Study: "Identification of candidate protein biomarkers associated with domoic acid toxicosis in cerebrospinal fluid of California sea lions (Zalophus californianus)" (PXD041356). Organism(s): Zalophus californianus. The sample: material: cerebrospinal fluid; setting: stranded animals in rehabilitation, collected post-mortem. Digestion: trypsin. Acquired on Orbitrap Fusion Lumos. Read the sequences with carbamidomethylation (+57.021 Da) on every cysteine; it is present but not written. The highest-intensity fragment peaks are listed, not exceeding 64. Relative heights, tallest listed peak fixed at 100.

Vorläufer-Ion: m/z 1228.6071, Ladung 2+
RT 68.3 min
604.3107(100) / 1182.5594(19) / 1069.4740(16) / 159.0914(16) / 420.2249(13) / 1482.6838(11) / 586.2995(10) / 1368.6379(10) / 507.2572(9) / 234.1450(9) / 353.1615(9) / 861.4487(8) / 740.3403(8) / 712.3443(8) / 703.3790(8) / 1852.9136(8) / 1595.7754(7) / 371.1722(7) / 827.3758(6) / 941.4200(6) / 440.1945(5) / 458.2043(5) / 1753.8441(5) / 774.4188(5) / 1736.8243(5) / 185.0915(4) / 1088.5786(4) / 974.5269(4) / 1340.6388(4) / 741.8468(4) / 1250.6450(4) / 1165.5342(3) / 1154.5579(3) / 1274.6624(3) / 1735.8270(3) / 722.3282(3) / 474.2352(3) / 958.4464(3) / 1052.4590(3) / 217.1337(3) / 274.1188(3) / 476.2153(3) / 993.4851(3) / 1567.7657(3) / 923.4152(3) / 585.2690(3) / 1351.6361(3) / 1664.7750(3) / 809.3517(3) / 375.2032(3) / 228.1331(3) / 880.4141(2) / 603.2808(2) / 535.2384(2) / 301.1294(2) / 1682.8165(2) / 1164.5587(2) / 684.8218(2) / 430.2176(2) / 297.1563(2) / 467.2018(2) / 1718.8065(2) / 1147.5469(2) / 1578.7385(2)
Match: TGPFAEHSNQLWNISAVPSWSK [0.99]
Modifications: none; Elemental formula: C112H162N30O33; Calculated monoisotopic mass: 2455.1921 Da; Mass error: +3.1 ppm; Explained intensity: 91%; Cleavages seen: 16 of 21; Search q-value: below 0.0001; Residues the ladder does not order: T1-A5, S21-K22
Interpreted peaks:
604.3107(100) y5 / 1182.5594(19) b11 / 1069.4740(16) b10 / 159.0914(16) W immonium / 420.2249(13) y3 / 1482.6838(11) b13 / 586.2995(10) y5-H2O / 1368.6379(10) b12 / 507.2572(9) y4 / 234.1450(9) y2 / 353.1615(9) internal PSW-H2O / 861.4487(8) y8 / 740.3403(8) b7 / 712.3443(8) a7 / 703.3790(8) y6 / 1852.9136(8) b17 / 1595.7754(7) b14 / 371.1722(7) internal PSW / 827.3758(6) b8 / 941.4200(6) b9 / 440.1945(5) none / 458.2043(5) internal PSWS / 1753.8441(5) b16 / 774.4188(5) y7 / 1736.8243(5) b16-NH3 / 185.0915(4) internal PS / 1088.5786(4) y10 / 974.5269(4) y9 / 1340.6388(4) a12 / 741.8468(4) b13++ / 1250.6450(4) none / 1165.5342(3) b11-NH3 / 1154.5579(3) a11 / 1274.6624(3) y11 / 1735.8270(3) b16-H2O / 722.3282(3) b7-H2O / 474.2352(3) b5 / 958.4464(3) none / 1052.4590(3) b10-NH3 / 217.1337(3) none / 274.1188(3) internal SW / 476.2153(3) none / 993.4851(3) none / 1567.7657(3) a14 / 923.4152(3) b9-H2O / 585.2690(3) b6-H2O / 1351.6361(3) none / 1664.7750(3) b15-H2O / 809.3517(3) b8-H2O / 375.2032(3) none / 228.1331(3) a3 / 880.4141(2) none / 603.2808(2) b6 / 535.2384(2) none / 301.1294(2) internal WN / 1682.8165(2) b15 / 1164.5587(2) b11-H2O / 684.8218(2) b12++ / 430.2176(2) none / 297.1563(2) none / 467.2018(2) internal HSNQ / 1718.8065(2) none / 1147.5469(2) none / 1578.7385(2) b14-NH3